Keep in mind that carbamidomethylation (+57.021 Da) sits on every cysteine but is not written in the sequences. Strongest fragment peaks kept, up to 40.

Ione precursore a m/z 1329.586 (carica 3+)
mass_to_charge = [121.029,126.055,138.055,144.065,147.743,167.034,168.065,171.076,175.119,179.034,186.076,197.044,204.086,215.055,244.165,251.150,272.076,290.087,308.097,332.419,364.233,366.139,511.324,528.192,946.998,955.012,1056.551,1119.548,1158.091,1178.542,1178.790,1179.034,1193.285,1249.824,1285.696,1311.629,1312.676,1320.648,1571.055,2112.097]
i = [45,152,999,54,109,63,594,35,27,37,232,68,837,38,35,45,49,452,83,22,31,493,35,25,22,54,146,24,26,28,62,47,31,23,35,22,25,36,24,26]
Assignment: LHINYNNLTESVGPLPK with an N-glycan of about 2077 Da, composition not settled, taking the precursor as the M+1 isotope peak (confidence 0.90)
Measured neutral mass: 3985.736 Da
Assigned peaks:
138.055 → oxonium HexNAc fragment
144.065 → oxonium HexNAc fragment
168.065 → oxonium HexNAc-2H2O
186.076 → oxonium HexNAc-H2O
204.086 → oxonium HexNAc
244.165 → y2
251.150 → b2
364.233 → b3
366.139 → oxonium HexHexNAc
511.324 → y5
528.192 → oxonium Hex2HexNAc
955.012 → Y0(2+)
1056.551 → Y1(2+)
1158.091 → Y2(2+)
2112.097 → Y1

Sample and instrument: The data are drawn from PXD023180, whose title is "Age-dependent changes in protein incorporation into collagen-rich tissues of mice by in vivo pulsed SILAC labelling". organism=Mus musculus. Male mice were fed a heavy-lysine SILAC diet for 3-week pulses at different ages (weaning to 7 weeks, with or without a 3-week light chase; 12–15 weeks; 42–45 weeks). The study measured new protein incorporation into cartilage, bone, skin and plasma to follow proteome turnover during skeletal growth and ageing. Recorded for this sample: treatment: pulsed SILAC heavy lysine diet. Digested with trypsin. Peptide fragmentation: HCD.